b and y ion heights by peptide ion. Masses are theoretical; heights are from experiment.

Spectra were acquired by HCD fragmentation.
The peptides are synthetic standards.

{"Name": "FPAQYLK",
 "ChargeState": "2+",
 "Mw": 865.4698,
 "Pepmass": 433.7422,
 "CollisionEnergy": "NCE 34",
 "peak_list": [[147.113,56,"y1+"],[245.128,10,"b2+"],[260.197,31,"y2+"],[316.166,3,"b3+"],[360.208,82,"y6++"],[423.260,37,"y3+"],[444.224,3,"b4+"],[551.319,20,"y4+"],[607.287,3,"b5+"],[622.356,100,"y5+"],[719.409,62,"y6+"]]}

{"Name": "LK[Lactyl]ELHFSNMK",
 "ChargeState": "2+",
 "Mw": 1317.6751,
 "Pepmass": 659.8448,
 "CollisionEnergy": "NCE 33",
 "peak_list": [[147.113,57,"y1+"],[278.153,19,"y2+"],[314.207,70,"b2+"],[382.181,12,"y6++"],[392.196,9,"y3+"],[443.250,59,"b3+"],[479.228,47,"y4+"],[503.245,7,"y8++"],[556.334,7,"b4+"],[603.303,64,"y9++"],[626.297,60,"y5+"],[693.393,19,"b5+"],[763.356,69,"y6+"],[840.461,17,"b6+"],[876.440,48,"y7+"],[927.493,12,"b7+"],[1005.482,100,"y8+"],[1041.536,20,"b8+"],[1172.577,10,"b9+"],[1205.598,26,"y9+"]]}

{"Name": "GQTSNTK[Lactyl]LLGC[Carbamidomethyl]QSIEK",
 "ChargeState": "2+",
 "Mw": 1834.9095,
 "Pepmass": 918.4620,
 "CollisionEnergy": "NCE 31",
 "peak_list": [[147.113,45,"y1+"],[186.087,100,"b2+"],[276.155,4,"y2+"],[287.135,31,"b3+"],[389.239,3,"y3+"],[476.271,30,"y4+"],[488.210,6,"b5+"],[589.258,13,"b6+"],[604.330,12,"y5+"],[775.398,6,"y13++"],[789.374,2,"b7+"],[821.382,25,"y7+"],[889.951,2,"y15++"],[902.458,22,"b8+"],[1015.542,6,"b9+"]]}

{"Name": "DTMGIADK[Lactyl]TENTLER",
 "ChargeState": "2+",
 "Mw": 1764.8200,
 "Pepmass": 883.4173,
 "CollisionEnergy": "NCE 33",
 "peak_list": [[175.119,20,"y1+"],[217.082,16,"b2+"],[304.162,9,"y2+"],[348.122,6,"b3+"],[405.144,52,"b4+"],[417.246,9,"y3+"],[518.228,6,"b5+"],[518.293,8,"y4+"],[632.336,19,"y5+"],[761.379,17,"y6+"],[862.427,33,"y7+"],[1062.543,34,"y8+"],[1177.570,49,"y9+"],[1248.607,100,"y10+"],[1361.691,7,"y11+"],[1418.712,26,"y12+"],[1549.753,4,"y13+"]]}

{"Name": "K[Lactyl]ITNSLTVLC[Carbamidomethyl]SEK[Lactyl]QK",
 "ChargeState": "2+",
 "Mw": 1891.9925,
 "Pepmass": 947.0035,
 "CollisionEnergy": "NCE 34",
 "peak_list": [[147.113,19,"y1+"],[275.171,27,"y2+"],[314.207,100,"b2+"],[415.255,87,"b3+"],[475.287,99,"y3+"],[529.298,18,"b4+"],[604.330,41,"y4+"],[616.330,50,"b5+"],[691.362,85,"y5+"],[729.414,15,"b6+"]]}

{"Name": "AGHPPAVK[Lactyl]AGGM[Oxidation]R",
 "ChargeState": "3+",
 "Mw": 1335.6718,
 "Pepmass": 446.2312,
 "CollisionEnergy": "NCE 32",
 "peak_list": [[129.066,2,"b2+"],[175.119,15,"y1+"],[190.092,2,"y3++"],[218.602,1,"y4++"],[230.619,3,"b5++"],[254.121,15,"y5++"],[266.125,40,"b3+"],[315.672,6,"b7++"],[322.154,2,"y2+"],[354.179,28,"y6++"],[363.178,12,"b4+"],[379.176,7,"y3+"],[403.713,3,"y7++"],[415.730,11,"b8++"],[436.197,67,"y4+"],[460.230,3,"b5+"],[487.758,3,"y9++"],[507.234,100,"y5+"],[531.267,38,"b6+"],[536.284,9,"y10++"],[630.336,61,"b7+"],[707.350,25,"y6+"],[806.419,4,"y7+"],[830.452,14,"b8+"],[901.489,2,"b9+"]]}

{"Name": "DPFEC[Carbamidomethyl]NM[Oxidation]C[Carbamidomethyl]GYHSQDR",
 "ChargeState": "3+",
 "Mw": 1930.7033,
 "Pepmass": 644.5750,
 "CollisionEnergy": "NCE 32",
 "peak_list": [[175.119,100,"y1+"],[213.087,80,"b2+"],[290.146,18,"y2+"],[321.651,11,"y5++"],[360.155,41,"b3+"],[418.204,12,"y3+"],[431.694,4,"y7++"],[489.198,19,"b4+"],[505.237,63,"y4+"],[511.709,1,"y8++"],[642.295,44,"y5+"],[714.244,1,"b11++"],[763.272,1,"b6+"],[805.359,7,"y6+"],[862.380,58,"y7+"],[879.303,6,"b14++"],[908.845,6,"y14++"],[910.307,2,"b7+"]]}

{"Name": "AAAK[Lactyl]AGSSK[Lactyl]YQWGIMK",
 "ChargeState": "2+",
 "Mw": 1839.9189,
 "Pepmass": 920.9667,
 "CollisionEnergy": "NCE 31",
 "peak_list": [[143.081,50,"b2+"],[147.113,59,"y1+"],[214.119,41,"b3+"],[278.153,49,"y2+"],[391.237,5,"y3+"],[414.235,72,"b4+"],[448.259,47,"y4+"],[485.272,19,"b5+"],[540.272,8,"b10++"],[542.293,6,"b6+"],[563.292,6,"y8++"],[604.301,4,"b11++"],[629.325,15,"b7+"],[634.338,55,"y5+"],[650.324,2,"y10++"],[714.353,1,"y12++"],[716.357,14,"b8+"],[762.397,38,"y6+"],[782.394,8,"b14++"],[814.411,8,"y13++"],[885.448,2,"y15++"],[916.473,1,"b9+"],[925.460,40,"y7+"],[1079.537,6,"b10+"],[1125.576,12,"y8+"],[1212.608,24,"y9+"],[1299.640,35,"y10+"],[1356.662,100,"y11+"],[1427.699,86,"y12+"],[1450.696,1,"b13+"],[1627.815,5,"y13+"],[1694.821,2,"b15+"]]}

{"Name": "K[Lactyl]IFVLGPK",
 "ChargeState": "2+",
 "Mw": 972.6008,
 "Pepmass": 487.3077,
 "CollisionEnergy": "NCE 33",
 "peak_list": [[147.113,9,"y1+"],[244.166,22,"y2+"],[301.187,36,"y3+"],[314.207,12,"b2+"],[414.271,27,"y4+"],[461.276,8,"b3+"],[513.340,14,"y5+"],[560.344,1,"b4+"],[660.408,100,"y6+"],[773.492,27,"y7+"]]}

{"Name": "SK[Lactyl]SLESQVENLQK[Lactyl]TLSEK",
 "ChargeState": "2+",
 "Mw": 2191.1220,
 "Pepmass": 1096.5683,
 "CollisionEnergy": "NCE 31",
 "peak_list": [[147.113,43,"y1+"],[276.155,23,"y2+"],[288.155,96,"b2+"],[363.187,42,"y3+"],[375.187,78,"b3+"],[476.271,100,"y4+"],[488.271,20,"b4+"],[577.319,53,"y5+"],[617.314,30,"b5+"],[704.346,14,"b6+"],[777.435,44,"y6+"],[788.415,3,"y13++"],[832.405,10,"b7+"],[858.936,1,"b14++"],[905.494,35,"y7+"],[909.478,5,"y15++"],[915.478,2,"b15++"],[931.473,9,"b8+"],[1018.578,30,"y8+"],[1060.516,19,"b9+"],[1132.621,42,"y9+"],[1261.663,54,"y10+"],[1287.643,5,"b11+"],[1360.732,45,"y11+"],[1488.790,12,"y12+"],[1575.822,43,"y13+"],[1704.865,19,"y14+"],[1716.865,1,"b14+"],[1817.949,2,"y15+"],[1904.981,9,"y16+"]]}

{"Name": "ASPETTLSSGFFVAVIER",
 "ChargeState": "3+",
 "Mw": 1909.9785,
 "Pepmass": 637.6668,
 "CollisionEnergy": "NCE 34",
 "peak_list": [[159.076,9,"b2+"],[175.119,49,"y1+"],[417.246,23,"y3+"],[417.248,23,"y7++"],[516.314,41,"y4+"],[587.351,100,"y5+"],[686.420,54,"y6+"],[833.488,43,"y7+"]]}

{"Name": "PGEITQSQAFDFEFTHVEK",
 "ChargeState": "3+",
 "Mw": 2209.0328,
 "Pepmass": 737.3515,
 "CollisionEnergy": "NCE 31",
 "peak_list": [[147.113,63,"y1+"],[155.081,83,"b2+"],[276.155,31,"y2+"],[284.124,99,"b3+"],[375.224,24,"y3+"],[380.703,3,"y6++"],[397.208,100,"b4+"],[498.256,31,"b5+"],[512.283,64,"y4+"],[613.330,30,"y5+"],[626.314,35,"b6+"],[649.806,1,"y10++"],[685.325,11,"y11++"],[713.346,26,"b7+"],[749.354,12,"y12++"],[760.399,65,"y6+"],[792.870,7,"y13++"],[841.405,23,"b8+"],[889.441,65,"y7+"],[907.423,4,"y15++"],[912.442,22,"b9+"],[918.415,1,"b16++"],[1028.487,6,"y17++"],[1036.510,63,"y8+"],[1059.510,9,"b10+"],[1151.537,69,"y9+"],[1174.537,32,"b11+"],[1298.605,42,"y10+"],[1369.642,16,"y11+"],[1497.701,2,"y12+"],[1584.733,11,"y13+"],[1698.765,1,"b15+"],[1712.792,1,"y14+"]]}